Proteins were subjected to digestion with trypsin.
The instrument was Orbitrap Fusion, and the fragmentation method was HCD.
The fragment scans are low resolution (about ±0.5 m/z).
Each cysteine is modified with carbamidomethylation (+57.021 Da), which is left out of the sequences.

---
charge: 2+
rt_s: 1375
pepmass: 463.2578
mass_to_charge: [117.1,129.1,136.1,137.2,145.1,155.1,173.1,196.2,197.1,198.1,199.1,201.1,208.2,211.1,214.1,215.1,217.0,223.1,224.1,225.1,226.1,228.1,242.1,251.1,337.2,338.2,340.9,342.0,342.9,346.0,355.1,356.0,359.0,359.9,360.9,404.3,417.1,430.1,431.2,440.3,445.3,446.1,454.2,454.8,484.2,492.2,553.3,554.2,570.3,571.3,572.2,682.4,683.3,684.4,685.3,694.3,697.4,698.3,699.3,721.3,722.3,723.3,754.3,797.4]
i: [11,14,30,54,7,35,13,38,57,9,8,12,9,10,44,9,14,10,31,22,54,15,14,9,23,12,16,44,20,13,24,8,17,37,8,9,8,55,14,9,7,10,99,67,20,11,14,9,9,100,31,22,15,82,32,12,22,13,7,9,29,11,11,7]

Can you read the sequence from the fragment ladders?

Charge 2+ and m/z 463.2578 put the neutral mass of the precursor at 924.501 Da.

With water plus a proton (19.018) as the starting point, the y ladder from the C-terminus reads:
y 155.1: +136.1 = residues left unassigned
y 226.1: +71.0 = A
y 484.2: +258.1 = tentatively E + E
y 571.3: +87.1 = S
y 684.4: +113.1 = L/I
y 797.4: +113.0 = L/I
The whole peptide (MH+) lies 128.1 above the last y ion, matching K/Q

From these steps alone: (K/Q)LLS[258.1]A[136.1]. Read L as L or I.

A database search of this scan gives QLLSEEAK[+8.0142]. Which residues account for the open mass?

Gap 258.1 -> EE (258.085)
Gap 136.1 -> K[+8.0142] (136.109)
The whole peptide comes to 924.501 Da, against 924.501 measured.

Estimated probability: 99%
Fragment matches:
y1-H2O	137.2
y1	155.1
y2-H2O	208.2
a2	214.1
b2-H2O	224.1
y2	226.1
b2	242.1
b3-H2O or y3-H2O	337.2
y3 or b3	355.1
precursor-H2O 2+	454.2
y4	484.2
b5-H2O or y5-H2O	553.3
y5	571.3
y5 isotope	572.2
b6-H2O	682.4
y6	684.4
y6 isotope	685.3
b7-NH3	754.3
y7	797.4